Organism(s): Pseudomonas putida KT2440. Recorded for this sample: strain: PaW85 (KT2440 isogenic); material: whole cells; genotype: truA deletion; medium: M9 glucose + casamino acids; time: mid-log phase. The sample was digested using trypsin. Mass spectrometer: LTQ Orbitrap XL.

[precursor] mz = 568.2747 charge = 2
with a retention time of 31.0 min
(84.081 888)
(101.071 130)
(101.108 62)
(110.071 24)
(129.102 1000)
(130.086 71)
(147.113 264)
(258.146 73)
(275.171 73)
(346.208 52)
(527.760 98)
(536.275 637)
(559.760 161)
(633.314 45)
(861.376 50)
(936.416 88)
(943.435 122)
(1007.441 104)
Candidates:
  KADDAM[+15.9949]AAAQK, 0.99
Molecular formula: C45H78N14O18S
Calculated mass: 1134.5339 Da
Precursor error: +0.8 ppm
From protein: Major outer membrane lipoprotein (oprI, Q88KG8)
Position in protein: 51-61
Taxon: Pseudomonas putida
Precursor neutral mass: 1134.535 Da
Order not fixed by the main ion series: D3-A8
Peak labels: 84.081 [K-NH3 immonium], 101.071 [Q immonium], 101.108 [a1+], 129.102 [y1-H2O+], 130.086 [y1-NH3+], 147.113 [y1+], 258.146 [y2-NH3+], 275.171 [y2+], 346.208 [y3+], 536.275 [prec-CH4SO++], 559.760 [prec-NH3++], 861.376 [b9+], 936.416 [y9+], 1007.441 [y10+]